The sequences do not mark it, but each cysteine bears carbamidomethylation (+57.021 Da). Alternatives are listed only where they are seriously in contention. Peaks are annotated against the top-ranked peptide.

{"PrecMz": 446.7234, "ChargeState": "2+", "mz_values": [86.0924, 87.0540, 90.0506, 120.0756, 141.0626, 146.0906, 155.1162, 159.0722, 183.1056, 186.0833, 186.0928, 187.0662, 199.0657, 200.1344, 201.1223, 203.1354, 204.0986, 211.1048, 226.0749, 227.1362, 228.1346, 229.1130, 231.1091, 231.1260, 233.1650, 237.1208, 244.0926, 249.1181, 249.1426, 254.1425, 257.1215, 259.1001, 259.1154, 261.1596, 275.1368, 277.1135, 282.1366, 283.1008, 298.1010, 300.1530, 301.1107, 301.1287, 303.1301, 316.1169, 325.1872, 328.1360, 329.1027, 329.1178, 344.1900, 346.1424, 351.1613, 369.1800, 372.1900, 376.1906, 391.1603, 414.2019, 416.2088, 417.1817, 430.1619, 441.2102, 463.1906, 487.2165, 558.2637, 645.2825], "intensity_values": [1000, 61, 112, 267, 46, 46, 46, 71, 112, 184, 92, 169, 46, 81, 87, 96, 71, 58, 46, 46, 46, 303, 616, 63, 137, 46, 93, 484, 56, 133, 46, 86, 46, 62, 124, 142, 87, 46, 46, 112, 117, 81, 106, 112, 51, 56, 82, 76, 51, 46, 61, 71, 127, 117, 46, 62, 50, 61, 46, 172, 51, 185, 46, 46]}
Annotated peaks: b4-H2O (487.22) | b2 (277.11) | b3-H2O (372.19) | y3-NH3 (300.15) | y2 (203.14) | N immonium (87.05) | b5-H2O (558.26)
Top candidate: EFLDANLA, probability 90%
Molecular formula: C40H61N9O14
Calculated monoisotopic mass: 891.4338 Da
Share of listed intensity explained: 10%
Bond coverage: 2 of 7
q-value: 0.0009
Precursor neutral mass: 891.432 Da
Order not fixed by the main ion series: E1-F2, L3-N6, L7-A8

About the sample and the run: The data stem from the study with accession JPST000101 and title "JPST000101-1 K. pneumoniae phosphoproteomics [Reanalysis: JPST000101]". Sample source (organism): Klebsiella pneumoniae. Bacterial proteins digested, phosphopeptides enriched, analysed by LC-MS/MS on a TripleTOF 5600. Digest: trypsin. MS used: TripleTOF 5600.